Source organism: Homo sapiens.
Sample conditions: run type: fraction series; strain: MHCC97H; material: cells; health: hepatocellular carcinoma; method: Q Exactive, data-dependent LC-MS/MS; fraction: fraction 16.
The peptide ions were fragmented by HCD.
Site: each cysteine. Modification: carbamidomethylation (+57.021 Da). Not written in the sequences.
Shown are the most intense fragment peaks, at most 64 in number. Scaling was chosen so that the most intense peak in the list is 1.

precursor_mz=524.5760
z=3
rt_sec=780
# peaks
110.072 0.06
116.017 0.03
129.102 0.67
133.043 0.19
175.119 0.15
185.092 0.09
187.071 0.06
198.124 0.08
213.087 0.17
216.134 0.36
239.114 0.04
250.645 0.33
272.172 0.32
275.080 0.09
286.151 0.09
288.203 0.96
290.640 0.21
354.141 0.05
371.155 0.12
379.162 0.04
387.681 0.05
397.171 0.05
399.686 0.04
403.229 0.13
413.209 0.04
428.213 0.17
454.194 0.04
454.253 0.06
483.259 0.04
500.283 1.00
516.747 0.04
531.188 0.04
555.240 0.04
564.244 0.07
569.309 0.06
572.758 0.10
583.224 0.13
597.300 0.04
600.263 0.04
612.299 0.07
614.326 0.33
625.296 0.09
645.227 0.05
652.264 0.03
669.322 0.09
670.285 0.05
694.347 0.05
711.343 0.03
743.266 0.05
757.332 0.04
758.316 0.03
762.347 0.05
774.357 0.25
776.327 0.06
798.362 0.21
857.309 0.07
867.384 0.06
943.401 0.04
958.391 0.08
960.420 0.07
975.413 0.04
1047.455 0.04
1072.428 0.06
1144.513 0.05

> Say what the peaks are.
175.119 y1, 288.203 y2, 403.229 y3, 500.283 y4, 250.645 y4(2+), 614.326 y5, 774.357 y6, 387.681 y6(2+), 960.420 y8, 1047.455 y9, 1144.513 y10, 572.758 y10(2+), 216.134 b2, 428.213 b4, 612.299 b6, 669.322 b7, 798.362 b8, 399.686 b8(2+), 958.391 b9, 1072.428 b10, 483.259 y4-NH3, 597.300 y5-NH3, 757.332 y6-NH3, 943.401 y8-NH3, 564.244 y10-NH3(2+), 670.285 y12-NH3(2+), 198.124 b2-H2O, 185.092 internal-PS, 187.071 internal-GE, 213.087 internal-PD, 275.080 internal-CN, 371.155 internal-PSGE, 397.171 internal-PDPS, 454.194 internal-PDPSG, 531.188 internal-PSGEC, 645.227 internal-PSGECN, 133.043 immonium C(cam)

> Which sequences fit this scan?
SKPDPSGECNPDLR - high

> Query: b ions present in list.
b2, b4, b6, b7, b8, b9 and b10.

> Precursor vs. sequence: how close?
Since the calculated m/z is 524.5755, the error works out to +1.0 ppm.

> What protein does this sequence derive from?
Histone-binding protein RBBP4 (RBBP4, Q09028), residues 159 to 172.

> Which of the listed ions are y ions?
y1, y2, y3, y4, y5, y6, y8, y9 and y10.